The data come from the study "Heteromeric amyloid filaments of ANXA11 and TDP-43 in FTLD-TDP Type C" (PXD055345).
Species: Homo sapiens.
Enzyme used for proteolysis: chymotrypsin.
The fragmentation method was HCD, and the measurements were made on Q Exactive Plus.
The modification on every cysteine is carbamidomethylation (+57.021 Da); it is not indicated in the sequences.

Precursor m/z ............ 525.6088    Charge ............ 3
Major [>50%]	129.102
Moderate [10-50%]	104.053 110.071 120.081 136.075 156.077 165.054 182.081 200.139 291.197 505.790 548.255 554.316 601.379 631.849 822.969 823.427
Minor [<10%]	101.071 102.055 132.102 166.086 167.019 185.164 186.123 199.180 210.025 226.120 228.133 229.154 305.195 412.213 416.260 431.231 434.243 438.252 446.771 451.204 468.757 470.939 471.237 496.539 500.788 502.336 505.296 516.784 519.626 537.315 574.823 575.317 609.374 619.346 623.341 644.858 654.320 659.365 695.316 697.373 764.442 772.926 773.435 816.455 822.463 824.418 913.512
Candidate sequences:
* KRNPLPKNAENMY (0.90)
Mods: none; Formula: C68H111N21O20S; Precursor error: +0.7 ppm; Share of listed intensity explained: 24%; Taxon: Homo sapiens; Observed mass: 1573.805 Da; Order not shown by the fragments: K1-L5, P6-E10
Annotated peaks: 102.055 = imm. E, 104.053 = imm. M, 136.075 = imm. Y, 182.081 = y1, 305.195 = b5++, 574.823 = b10++, 609.374 = b5, 623.341 = b11-NH3++, 631.849 = b11++, 654.320 = internal-PKNAEN, 697.373 = b12++